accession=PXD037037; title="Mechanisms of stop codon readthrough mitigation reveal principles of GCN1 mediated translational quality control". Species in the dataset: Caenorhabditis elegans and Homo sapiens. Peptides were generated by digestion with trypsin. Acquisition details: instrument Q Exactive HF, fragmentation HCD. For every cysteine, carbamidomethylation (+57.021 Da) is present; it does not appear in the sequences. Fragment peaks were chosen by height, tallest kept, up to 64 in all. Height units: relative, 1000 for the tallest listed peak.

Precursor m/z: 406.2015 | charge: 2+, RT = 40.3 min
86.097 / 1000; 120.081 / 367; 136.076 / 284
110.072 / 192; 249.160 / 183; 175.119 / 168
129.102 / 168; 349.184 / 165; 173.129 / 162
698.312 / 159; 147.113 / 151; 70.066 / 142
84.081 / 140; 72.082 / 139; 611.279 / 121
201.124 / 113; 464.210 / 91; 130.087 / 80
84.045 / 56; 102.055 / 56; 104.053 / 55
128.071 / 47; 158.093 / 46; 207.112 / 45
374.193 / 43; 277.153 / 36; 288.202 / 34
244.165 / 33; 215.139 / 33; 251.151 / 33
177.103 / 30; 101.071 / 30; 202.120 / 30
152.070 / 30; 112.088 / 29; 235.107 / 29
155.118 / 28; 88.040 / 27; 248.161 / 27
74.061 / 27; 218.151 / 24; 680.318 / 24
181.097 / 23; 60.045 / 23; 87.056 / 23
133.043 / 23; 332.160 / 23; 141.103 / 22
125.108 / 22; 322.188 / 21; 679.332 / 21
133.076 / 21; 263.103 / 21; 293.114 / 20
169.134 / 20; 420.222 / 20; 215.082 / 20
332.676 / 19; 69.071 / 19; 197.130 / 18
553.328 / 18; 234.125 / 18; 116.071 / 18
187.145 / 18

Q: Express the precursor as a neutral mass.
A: It comes to 810.388 Da, via (m/z − 1.00728) × 2.

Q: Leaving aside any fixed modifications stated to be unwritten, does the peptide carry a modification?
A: None.

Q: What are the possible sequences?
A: LSFDSSR
Estimated confidence: 0.99

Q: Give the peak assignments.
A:
  60.045 Imm-S
  86.097 Imm-L/I
  88.040 Imm-D
  112.088 Imm-R-NH3
  120.081 Imm-F
  158.093 y(1)-NH3+
  173.129 a(2)+
  175.119 y(1)+
  201.124 b(2)+
  207.112 internal-SF-CO
  235.107 internal-SF
  263.103 internal-FD
  332.160 y(3)-NH3+
  349.184 y(3)+
  464.210 y(4)+
  611.279 y(5)+
  698.312 y(6)+

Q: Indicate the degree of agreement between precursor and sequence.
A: That is an error of +1.6 ppm, since the calculated m/z is 406.2009.

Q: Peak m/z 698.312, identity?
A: The signal at m/z 698.312 is annotated y(6)+: the last 6 residues (SFDSSR), charge 1+.

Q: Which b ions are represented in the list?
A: b2.

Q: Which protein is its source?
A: Innexin-3 (inx-3, Q19746, Caenorhabditis elegans), residues 304 to 310.